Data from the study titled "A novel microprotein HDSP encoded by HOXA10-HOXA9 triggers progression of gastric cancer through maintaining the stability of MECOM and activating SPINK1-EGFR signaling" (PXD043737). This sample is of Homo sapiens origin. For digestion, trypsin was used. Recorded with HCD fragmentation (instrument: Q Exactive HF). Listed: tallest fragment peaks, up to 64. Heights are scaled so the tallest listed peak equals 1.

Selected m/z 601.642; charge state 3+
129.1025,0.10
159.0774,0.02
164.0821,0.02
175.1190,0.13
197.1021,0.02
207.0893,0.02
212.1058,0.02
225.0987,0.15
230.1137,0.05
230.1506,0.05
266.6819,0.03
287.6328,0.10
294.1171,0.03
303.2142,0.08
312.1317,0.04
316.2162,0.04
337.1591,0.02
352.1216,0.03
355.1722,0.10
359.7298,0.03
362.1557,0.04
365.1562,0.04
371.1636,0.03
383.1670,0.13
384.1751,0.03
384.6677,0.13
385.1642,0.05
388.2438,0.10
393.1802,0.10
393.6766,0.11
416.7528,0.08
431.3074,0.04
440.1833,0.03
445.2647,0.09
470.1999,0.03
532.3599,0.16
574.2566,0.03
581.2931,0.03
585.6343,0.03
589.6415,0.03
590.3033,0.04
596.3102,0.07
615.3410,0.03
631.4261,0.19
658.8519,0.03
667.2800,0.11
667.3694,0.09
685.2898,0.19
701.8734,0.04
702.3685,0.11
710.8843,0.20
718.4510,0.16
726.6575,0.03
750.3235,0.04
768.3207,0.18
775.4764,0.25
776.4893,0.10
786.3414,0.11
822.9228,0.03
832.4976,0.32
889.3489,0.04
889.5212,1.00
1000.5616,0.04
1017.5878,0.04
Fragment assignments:
y1	175.1190
y2	303.2142
y3	431.3074
y4	532.3599
y4²⁺	266.6819
y5	631.4261
y5²⁺	316.2162
y6	718.4510
y6²⁺	359.7298
y7	775.4764
y7²⁺	388.2438
y8	832.4976
y8²⁺	416.7528
y9	889.5212
y9²⁺	445.2647
y10	1017.5878
y13²⁺	667.3694
y14²⁺	710.8843
y16²⁺	822.9228
b2	159.0774
b4	383.1670
b5	470.1999
b7	685.2898
b8	786.3414
b8²⁺	393.6766
y10-NH3	1000.5616
y12-NH3²⁺	615.3410
y13-NH3²⁺	658.8519
y14-H2O²⁺	701.8734
y14-NH3²⁺	702.3685
b4-H2O	365.1562
b7-H2O	667.2800
b8-H2O	768.3207
b8-H2O²⁺	384.6677
b8-NH3²⁺	385.1642
a4	355.1722
SH-CO internal	197.1021
SH-H2O internal	207.0893
SH internal	225.0987
QT internal	230.1137
TK internal	230.1506
SSH-H2O internal	294.1171
SSH internal	312.1317
ID: ASSHSSQTQGGGSVTKKR - 99%
Mods: none
Formula: C71H123N27O28
Calculated mass: 1801.9031 Da
Share of listed intensity explained: 83%
Cleavages seen: 14 of 17
Observed mass: 1801.904 Da
Stretches of unproven order: A1-S2, S3-H4, S6-Q7